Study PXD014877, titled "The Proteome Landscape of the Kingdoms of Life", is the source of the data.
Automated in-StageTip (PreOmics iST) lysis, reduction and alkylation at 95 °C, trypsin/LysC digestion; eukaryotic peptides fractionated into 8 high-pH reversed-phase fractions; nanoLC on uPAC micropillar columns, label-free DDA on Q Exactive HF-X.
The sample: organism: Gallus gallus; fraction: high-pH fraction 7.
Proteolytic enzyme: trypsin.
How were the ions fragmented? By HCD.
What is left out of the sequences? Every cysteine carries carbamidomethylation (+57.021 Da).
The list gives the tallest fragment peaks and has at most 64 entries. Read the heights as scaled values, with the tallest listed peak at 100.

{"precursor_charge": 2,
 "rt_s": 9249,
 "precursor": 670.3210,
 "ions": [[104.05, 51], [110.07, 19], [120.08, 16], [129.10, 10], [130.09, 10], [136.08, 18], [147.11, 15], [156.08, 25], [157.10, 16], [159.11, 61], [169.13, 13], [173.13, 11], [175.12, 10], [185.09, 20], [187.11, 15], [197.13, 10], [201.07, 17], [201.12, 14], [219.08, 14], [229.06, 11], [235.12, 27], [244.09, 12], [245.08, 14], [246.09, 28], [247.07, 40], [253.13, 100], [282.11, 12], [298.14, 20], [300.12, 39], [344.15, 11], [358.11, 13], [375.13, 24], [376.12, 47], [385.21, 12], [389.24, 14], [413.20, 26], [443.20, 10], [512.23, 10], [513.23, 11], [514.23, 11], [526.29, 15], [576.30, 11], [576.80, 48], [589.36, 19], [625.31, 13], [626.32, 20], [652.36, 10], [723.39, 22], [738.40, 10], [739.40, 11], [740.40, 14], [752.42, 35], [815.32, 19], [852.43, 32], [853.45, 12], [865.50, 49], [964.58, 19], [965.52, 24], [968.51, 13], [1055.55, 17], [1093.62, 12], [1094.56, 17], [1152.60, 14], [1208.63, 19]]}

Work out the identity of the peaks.
147.11 (y1 +K) | 723.39 (y6) | 852.43 (y7 +E) | 965.52 (y8 +L) | 1094.56 (y9 +E) | 246.09 (b2 +MN) | 375.13 (b3 +E) | 129.10 (y1-H2O) | 130.09 (y1-NH3) | 229.06 (b2-NH3) | 358.11 (b3-NH3) | 104.05 (immonium M) | 120.08 (immonium F)

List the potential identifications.
MNELEAFNMLK
Probability: 99%

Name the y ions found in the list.
y1, y6, y7, y8 and y9.

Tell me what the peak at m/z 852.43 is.
m/z 852.43: y7, the last 7 residues (EAFNMLK), charge 1+.

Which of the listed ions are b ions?
b2 and b3.